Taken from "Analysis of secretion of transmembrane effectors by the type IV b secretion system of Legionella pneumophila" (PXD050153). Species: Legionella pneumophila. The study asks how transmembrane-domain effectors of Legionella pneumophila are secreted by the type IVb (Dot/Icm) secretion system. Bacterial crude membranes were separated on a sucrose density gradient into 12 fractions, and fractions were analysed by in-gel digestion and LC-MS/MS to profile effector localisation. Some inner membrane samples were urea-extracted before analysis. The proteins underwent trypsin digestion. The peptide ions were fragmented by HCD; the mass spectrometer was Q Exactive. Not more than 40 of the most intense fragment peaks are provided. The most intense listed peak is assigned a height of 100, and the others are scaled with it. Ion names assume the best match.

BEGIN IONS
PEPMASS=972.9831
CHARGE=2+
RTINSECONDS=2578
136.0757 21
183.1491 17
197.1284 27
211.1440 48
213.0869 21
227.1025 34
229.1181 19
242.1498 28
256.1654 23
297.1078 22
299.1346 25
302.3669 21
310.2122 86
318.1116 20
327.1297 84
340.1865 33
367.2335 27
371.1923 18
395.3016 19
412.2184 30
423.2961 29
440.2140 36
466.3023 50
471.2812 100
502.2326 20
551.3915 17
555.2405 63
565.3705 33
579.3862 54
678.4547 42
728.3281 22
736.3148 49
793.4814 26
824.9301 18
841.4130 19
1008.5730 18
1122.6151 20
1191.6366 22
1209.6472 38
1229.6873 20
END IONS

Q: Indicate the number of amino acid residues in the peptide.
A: 18 amino acid residues.

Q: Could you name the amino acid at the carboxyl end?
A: It is tyrosine (Y).

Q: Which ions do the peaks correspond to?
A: y2 +DY 297.1078 | y6 736.3148 | b2 +IP 211.1440 | b3 +V 310.2122 | b4 +I 423.2961 | b6 +GV 579.3862 | b7 +V 678.4547 | b8 +D 793.4814 | b10 +TN 1008.5730 | b11 +N 1122.6151 | b12 +S 1209.6472 | b12-18 1191.6366 | a2 183.1491 | a4 395.3016 | a6 551.3915 | int(GVV) 256.1654 | int(NSP) 299.1346 | int(PDN) 327.1297 | int(PVIG) 367.2335 | int(GVVD) 371.1923 | int(PDNI) 440.2140 | int(PVIGV) 466.3023 | int(PDNID) 555.2405 | int(PVIGVV) 565.3705 | immonium Y 136.0757

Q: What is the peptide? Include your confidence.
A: IPVIGVVDTNNSPDNIDY
Estimated confidence: 0.99